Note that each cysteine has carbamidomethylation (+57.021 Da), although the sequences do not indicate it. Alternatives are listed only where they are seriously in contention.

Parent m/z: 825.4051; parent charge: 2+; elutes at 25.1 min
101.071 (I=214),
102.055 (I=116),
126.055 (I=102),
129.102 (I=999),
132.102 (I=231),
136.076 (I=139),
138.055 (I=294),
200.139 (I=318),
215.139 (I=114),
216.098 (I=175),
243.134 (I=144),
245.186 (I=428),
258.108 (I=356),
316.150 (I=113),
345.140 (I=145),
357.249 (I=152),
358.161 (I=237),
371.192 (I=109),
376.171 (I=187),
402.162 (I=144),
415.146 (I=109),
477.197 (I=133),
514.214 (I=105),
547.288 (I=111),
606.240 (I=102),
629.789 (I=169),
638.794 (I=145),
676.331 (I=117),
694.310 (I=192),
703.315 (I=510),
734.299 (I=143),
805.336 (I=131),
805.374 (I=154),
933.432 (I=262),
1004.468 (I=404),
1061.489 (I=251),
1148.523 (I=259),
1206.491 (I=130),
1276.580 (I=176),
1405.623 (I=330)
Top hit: KAPSYEEQAGSQELL [0.99]
PTMs: none; Formula: C71H112N18O27; Theoretical neutral mass: 1648.7944 Da; Mass error: +0.7 ppm; Intensity explained: 70%; Bond coverage: 11 of 14; Measured neutral mass: 1648.796 Da; Cleavage: one end was not made by the enzyme; Stretches of unproven order: K1-A2, P3-Y5
Peaks accounted for:
101.071	imm Q
102.055	imm E
132.102	y1
136.076	imm Y
200.139	b2
215.139	internal EL-28
216.098	internal SQ
243.134	internal EL
245.186	y2
258.108	internal EQ
345.140	internal SQE
371.192	internal QEL
402.162	internal GSQE
477.197	internal PSYE
547.288	b5
606.240	internal PSYEE
629.789	b12-18^2
638.794	b12^2
676.331	b6
694.310	b13-18^2
703.315	b13^2
734.299	internal PSYEEQ
805.374	b7
933.432	b8
1004.468	b9
1061.489	b10
1148.523	b11
1276.580	b12
1405.623	b13

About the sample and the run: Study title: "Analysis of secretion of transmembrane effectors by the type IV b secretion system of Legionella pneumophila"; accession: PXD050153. The analysed material came from Legionella pneumophila. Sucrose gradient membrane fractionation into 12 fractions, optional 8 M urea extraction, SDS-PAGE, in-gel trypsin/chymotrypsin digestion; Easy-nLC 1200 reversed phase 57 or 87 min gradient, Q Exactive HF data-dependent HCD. The digesting enzyme was trypsin. Note that fragmentation was by HCD.